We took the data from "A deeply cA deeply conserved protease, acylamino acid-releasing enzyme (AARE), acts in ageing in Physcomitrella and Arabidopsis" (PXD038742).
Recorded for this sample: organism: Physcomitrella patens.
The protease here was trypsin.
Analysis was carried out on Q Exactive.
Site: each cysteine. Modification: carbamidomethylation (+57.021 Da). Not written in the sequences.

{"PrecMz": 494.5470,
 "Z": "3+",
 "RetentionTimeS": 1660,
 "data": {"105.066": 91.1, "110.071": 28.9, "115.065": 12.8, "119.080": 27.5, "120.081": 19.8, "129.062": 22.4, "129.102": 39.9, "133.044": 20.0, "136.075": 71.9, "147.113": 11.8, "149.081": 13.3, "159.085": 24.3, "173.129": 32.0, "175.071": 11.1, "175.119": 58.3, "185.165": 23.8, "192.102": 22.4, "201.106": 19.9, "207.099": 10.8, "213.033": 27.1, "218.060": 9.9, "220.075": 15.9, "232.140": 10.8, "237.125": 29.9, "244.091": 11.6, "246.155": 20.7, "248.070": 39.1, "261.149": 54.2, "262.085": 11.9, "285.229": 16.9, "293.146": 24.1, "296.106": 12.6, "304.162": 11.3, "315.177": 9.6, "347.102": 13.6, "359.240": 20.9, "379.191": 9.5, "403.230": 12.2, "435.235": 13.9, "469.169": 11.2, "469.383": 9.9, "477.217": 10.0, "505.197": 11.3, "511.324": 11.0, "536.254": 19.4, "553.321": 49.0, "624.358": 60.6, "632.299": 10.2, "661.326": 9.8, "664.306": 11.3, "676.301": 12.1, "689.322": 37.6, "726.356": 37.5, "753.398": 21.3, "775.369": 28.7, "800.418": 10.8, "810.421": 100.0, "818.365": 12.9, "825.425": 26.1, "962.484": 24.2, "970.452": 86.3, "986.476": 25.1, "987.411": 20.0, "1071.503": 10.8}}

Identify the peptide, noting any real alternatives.
SCYTCGEAGHLAR, probability 99%

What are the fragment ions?
110.071 -> immonium H, 133.044 -> immonium C(cam), 136.075 -> immonium Y, 175.119 -> y1, 220.075 -> a2, 246.155 -> y2, 248.070 -> b2, 347.102 -> internal CGE, 359.240 -> y3, 477.217 -> y9-NH3²⁺, 536.254 -> y10²⁺, 553.321 -> y5, 624.358 -> y6, 753.398 -> y7, 810.421 -> y8, 970.452 -> y9, 1071.503 -> y10
Likely interfering peptide: SSSSATHVYQPYR [z=3] - 175.071 -> b2, 435.235 -> y3, 726.356 -> y5, 825.425 -> y6, 962.484 -> y7